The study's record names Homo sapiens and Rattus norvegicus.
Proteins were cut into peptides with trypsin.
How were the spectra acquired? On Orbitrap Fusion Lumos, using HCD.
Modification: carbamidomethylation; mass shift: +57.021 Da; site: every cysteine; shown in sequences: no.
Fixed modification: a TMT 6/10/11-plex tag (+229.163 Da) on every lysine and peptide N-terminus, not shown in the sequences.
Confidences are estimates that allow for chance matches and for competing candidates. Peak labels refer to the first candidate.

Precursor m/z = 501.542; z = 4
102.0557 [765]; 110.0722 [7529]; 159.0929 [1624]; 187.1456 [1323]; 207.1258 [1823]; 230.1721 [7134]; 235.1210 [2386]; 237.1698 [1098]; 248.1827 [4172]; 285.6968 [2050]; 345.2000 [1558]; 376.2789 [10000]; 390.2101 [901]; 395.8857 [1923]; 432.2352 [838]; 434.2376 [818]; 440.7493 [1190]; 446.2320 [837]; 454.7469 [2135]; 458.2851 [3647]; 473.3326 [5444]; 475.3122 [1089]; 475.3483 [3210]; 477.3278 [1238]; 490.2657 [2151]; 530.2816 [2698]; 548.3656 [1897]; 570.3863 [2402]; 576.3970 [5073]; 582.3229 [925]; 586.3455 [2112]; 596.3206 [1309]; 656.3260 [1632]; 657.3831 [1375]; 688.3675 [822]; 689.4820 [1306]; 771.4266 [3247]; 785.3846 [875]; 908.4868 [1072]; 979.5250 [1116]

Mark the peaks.
376.2789 y1 +K | 475.3483 y2 +V | 576.3970 y3 +T | 689.4820 y4 +L | 458.2851 b2 +LD | 586.3455 b3 +Q | 657.3831 b4 +A | 771.4266 b5 +N | 908.4868 b6 +H | 454.7469 b6++ | 979.5250 b7 +A | 490.2657 b7++ | 446.2320 b6-NH3++ | 530.2816 b8-NH3++ | 207.1258 int PH-CO | 235.1210 int PH | 110.0722 imm(H) | 230.1721 cleaved tag

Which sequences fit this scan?
LDQANHAPHTLTVK
Reliability: almost certain, 99%
Not ruled out: none close

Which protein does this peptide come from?
Protocadherin Fat 2 (FAT2, Q9NYQ8, Homo sapiens), residues 1618 to 1631.

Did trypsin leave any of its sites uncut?
There are none.

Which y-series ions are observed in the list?
y1, y2, y3 and y4.

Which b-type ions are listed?
b2, b3, b4, b5, b6 and b7.